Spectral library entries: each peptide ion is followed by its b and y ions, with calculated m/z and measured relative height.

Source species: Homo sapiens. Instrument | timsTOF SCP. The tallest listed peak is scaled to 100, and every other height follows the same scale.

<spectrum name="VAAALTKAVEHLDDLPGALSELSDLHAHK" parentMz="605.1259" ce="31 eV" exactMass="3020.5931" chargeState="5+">
<mz_array>284.172 313.187 360.693 404.209 426.271 460.751 492.268 525.272 568.788 605.352 625.330 655.414 689.360 717.883 737.886 774.425 794.428 807.411 920.495 954.562 1249.654</mz_array>
<intensity_array>40 48 44 46 48 39 37 31 100 27 37 40 9 46 39 38 54 33 44 33 26</intensity_array>
<annotation>"y2" "b4" "y6^2" "y7^2" "b5" "y8^2" "y4" "y9^2" "y10^2" "y5" "y11^2" "b7" "y13^2" "b14^2" "y14^2" "b15^2" "y15^2" "y7" "y8" "b10" "y11"</annotation>
</spectrum>

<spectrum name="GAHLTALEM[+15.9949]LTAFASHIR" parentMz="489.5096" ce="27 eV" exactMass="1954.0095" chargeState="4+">
<mz_array>266.125 292.169 365.703 425.262 451.746 480.257 512.294 583.331 664.378 730.399 793.420 902.484</mz_array>
<intensity_array>98 54 100 51 57 35 31 42 23 73 42 43</intensity_array>
<annotation>"b3" "y5^2" "y6^2" "y3" "y8^2" "b5" "y4" "y5" "b7" "y6" "b8" "y8"</annotation>
</spectrum>

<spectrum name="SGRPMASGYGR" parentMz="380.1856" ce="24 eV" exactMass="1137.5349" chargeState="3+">
<mz_array>301.162 395.204 398.215 452.225 529.255 539.257 600.292 610.294 687.324 744.346</mz_array>
<intensity_array>45 27 45 100 55 39 55 48 22 63</intensity_array>
<annotation>"b3" "y3" "b4" "y4" "b5" "y5" "b6" "y6" "b7" "b8"</annotation>
</spectrum>

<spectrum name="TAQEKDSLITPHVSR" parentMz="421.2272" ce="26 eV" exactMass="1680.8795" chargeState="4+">
<mz_array>249.643 262.151 298.169 348.693 361.219 405.235 498.278 562.807 595.331 673.315 696.379 809.463</mz_array>
<intensity_array>8 78 55 55 39 100 19 74 61 19 58 28</intensity_array>
<annotation>"y4^2" "y2" "y5^2" "y6^2" "y3" "y7^2" "y4" "y10^2" "y5" "b6" "y6" "y7"</annotation>
</spectrum>

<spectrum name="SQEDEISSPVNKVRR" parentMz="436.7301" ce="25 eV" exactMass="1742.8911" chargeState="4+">
<mz_array>345.140 386.251 430.288 434.777 460.167 478.293 521.809 589.210 672.426</mz_array>
<intensity_array>37 65 27 34 37 50 100 19 39</intensity_array>
<annotation>"b3" "y6^2" "y3" "y7^2" "b4" "y8^2" "y9^2" "b5" "y5"</annotation>
</spectrum>

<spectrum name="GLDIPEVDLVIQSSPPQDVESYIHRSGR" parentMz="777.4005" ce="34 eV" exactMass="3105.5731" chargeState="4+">
<mz_array>286.140 306.670 399.224 488.260 552.781 602.315 612.332 625.319 724.388 725.417 772.384 820.911 839.415 864.427 907.943 952.499 971.972 1028.514 1051.567 1104.554 1164.651 1241.638</mz_array>
<intensity_array>83 100 44 74 36 73 61 49 43 72 62 66 47 45 82 11 77 22 77 33 42 75</intensity_array>
<annotation>"b3" "y5^2" "b4" "y8^2" "y9^2" "y10^2" "y5" "b6" "b7" "y6" "y13^2" "y14^2" "b8" "y15^2" "y16^2" "b9" "y17^2" "y18^2" "b10" "y9" "b11" "y22^2"</annotation>
</spectrum>

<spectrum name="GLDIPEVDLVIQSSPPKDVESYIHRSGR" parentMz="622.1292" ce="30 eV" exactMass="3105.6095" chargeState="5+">
<mz_array>286.140 399.224 496.277 602.315 724.388 772.402 820.929 839.415 864.445 907.961 1078.066</mz_array>
<intensity_array>49 47 56 66 48 38 28 10 100 75 56</intensity_array>
<annotation>"b3" "b4" "b5" "y10^2" "b7" "y13^2" "y14^2" "b8" "y15^2" "y16^2" "y19^2"</annotation>
</spectrum>

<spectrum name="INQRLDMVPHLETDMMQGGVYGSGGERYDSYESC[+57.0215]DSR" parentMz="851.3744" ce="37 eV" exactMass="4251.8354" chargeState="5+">
<mz_array>262.151 436.226 512.294 537.209 602.816 624.241 625.378 659.358 719.289 723.880 740.405 753.283 812.321 831.917 840.831 871.445 884.347 897.437 912.858 916.346 962.958 970.514 994.390 1003.379 1026.987 1072.435 1084.008 1100.945 1164.975 1281.469</mz_array>
<intensity_array>34 41 38 31 42 45 62 33 14 46 26 57 26 100 62 49 43 58 97 21 33 42 26 25 46 30 18 42 33 28</intensity_array>
<annotation>"y2" "b7^2" "b4" "y4" "b10^2" "y5" "b5" "b11^2" "y11^2" "b12^2" "b6" "y6" "y13^2" "b14^2" "y14^2" "b7" "y15^2" "b15^2" "y16^2" "y7" "b16^2" "b8" "y17^2" "y8" "b17^2" "y19^2" "b19^2" "y20^2" "y21^2" "y10"</annotation>
</spectrum>